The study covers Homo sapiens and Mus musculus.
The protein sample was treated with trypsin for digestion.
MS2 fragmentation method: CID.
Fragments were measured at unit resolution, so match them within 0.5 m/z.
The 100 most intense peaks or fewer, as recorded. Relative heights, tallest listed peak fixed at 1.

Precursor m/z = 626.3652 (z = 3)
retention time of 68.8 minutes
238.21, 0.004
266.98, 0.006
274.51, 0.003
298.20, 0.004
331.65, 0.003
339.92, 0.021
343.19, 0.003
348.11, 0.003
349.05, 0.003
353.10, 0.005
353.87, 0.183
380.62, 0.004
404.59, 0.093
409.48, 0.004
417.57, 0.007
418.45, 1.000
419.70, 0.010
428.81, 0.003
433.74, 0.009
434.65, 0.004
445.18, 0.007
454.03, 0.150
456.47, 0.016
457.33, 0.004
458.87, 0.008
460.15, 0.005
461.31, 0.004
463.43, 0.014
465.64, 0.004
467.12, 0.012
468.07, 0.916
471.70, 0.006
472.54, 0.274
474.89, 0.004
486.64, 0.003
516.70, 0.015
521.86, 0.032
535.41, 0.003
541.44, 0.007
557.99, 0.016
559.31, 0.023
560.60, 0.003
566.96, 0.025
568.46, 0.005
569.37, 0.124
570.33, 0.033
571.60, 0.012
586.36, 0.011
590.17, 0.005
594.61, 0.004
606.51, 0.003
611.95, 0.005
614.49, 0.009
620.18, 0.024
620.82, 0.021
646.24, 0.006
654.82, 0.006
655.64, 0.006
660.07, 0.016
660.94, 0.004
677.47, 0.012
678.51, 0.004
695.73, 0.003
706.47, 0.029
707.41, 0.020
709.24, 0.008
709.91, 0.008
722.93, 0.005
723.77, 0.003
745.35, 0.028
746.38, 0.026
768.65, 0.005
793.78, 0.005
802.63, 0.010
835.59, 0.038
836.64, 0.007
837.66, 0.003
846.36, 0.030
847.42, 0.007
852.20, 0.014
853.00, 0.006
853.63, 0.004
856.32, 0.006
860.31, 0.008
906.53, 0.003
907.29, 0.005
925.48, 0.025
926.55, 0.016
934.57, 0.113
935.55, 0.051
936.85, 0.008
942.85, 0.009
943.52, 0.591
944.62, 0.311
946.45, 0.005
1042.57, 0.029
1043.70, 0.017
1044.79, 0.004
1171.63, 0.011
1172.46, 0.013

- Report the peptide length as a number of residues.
  Length: 14 residues.

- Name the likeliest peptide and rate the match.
  [+229.1629]-LLLHEVPTGEVWVR, probability 99%

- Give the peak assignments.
  y(4) (559.31), y(6) +GE (745.35), y(7) +T (846.36), y(8) +P (943.52), y(8)²⁺ (472.54), y(9) +V (1042.57), y(9)²⁺ (521.86), b(3) +[+229.1629]-LLL (569.37), b(4) +H (706.47), b(4)²⁺ (353.87), b(5) +E (835.59), b(5)²⁺ (418.45), b(6) +V (934.57), b(6)²⁺ (468.07), b(8)²⁺ +PT (566.96), y(8)-H2O (925.48), b(3) isotope (570.33), b(5) isotope (836.64), y(7) isotope (847.42), y(8)-H2O isotope (926.55), b(6) isotope (935.55), y(8) isotope (944.62), y(9) isotope (1043.70)